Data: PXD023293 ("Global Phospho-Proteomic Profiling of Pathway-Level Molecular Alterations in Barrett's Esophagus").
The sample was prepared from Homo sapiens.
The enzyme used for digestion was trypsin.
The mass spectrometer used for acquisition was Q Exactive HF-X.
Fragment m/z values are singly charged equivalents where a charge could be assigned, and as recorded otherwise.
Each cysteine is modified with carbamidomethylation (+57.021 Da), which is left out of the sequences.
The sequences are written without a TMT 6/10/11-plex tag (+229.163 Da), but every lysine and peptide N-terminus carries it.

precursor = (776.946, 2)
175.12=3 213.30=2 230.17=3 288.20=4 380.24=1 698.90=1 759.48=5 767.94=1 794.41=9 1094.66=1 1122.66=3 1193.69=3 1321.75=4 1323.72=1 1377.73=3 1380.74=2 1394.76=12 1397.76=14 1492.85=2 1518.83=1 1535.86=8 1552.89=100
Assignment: GKDSLYAQGR
P(correct): 99%
Chemical formula: C62[13C]8H115N17[15N]2O20 | Share of listed intensity explained: 72% | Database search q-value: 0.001 | From protein: Ribosomal protein eL42-like (RPL36AL, Q969Q0) | Position in protein: 29-38 | Taxon: Homo sapiens | Neutral mass: 1551.877 Da
Assignments:
175.12  y1
230.17  tag ion
759.48  b3
767.94  prec-H2O^2
794.41  y7
1094.66  a6
1122.66  b6
1193.69  b7
1321.75  b8
1552.89  prec